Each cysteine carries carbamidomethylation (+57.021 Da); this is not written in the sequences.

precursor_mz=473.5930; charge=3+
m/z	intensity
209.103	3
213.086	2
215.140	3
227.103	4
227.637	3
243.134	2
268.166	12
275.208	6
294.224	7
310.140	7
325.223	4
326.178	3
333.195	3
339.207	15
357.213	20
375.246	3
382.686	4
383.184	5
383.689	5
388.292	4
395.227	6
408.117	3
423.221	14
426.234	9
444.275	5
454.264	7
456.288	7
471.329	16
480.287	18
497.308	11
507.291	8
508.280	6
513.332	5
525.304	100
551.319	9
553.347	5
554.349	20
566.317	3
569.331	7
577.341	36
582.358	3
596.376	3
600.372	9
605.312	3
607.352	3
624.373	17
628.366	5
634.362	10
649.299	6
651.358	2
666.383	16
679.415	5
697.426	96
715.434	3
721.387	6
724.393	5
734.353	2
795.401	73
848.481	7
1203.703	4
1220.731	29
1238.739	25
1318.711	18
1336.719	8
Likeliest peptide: KEVPAVPET(+79.97)LKK
Match probability: 99%
Modified residues: phosphorylation on T9
Explained intensity: 53%
Bond coverage: 6 of 11
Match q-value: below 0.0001
Protein's organism: Homo sapiens
Neutral mass: 1417.757 Da
Order taken from the database: K1-V3, P7-T9
Ion assignments:
209.103	3	?
213.086	2	?
215.140	3	?
227.103	4	int. PE
227.637	3	b4^2
243.134	2	?
268.166	12	int. VPA
275.208	6	y2
294.224	7	?
310.140	7	?
325.223	4	?
326.178	3	?
333.195	3	?
339.207	15	?
357.213	20	b3
375.246	3	?
382.686	4	?
383.184	5	?
383.689	5	?
388.292	4	y3
395.227	6	?
408.117	3	int. PET(+79.97)
423.221	14	?
426.234	9	?
444.275	5	?
454.264	7	b4
456.288	7	?
471.329	16	y4-H3PO4
480.287	18	?
497.308	11	a5
507.291	8	b5-H2O
508.280	6	b5-NH3
513.332	5	?
525.304	100	b5
551.319	9	?
553.347	5	?
554.349	20	?
566.317	3	?
569.331	7	?
577.341	36	?
582.358	3	?
596.376	3	a6
600.372	9	y5-H3PO4
605.312	3	?
607.352	3	b6-NH3
624.373	17	b6
628.366	5	?
634.362	10	?
649.299	6	int. PET(+79.97)LK
651.358	2	?
666.383	16	?
679.415	5	?
697.426	96	y6-H3PO4
715.434	3	?
721.387	6	?
724.393	5	?
734.353	2	?
795.401	73	y6
848.481	7	?
1203.703	4	?
1220.731	29	?
1238.739	25	?
1318.711	18	?
1336.719	8	?

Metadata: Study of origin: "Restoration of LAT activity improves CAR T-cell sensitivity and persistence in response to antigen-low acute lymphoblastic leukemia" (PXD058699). The sample analysed here came from Homo sapiens. The proteins were cleaved with trypsin. Data acquired on Q Exactive HF-X. Fragment m/z values are singly charged equivalents where a charge could be assigned, and as recorded otherwise.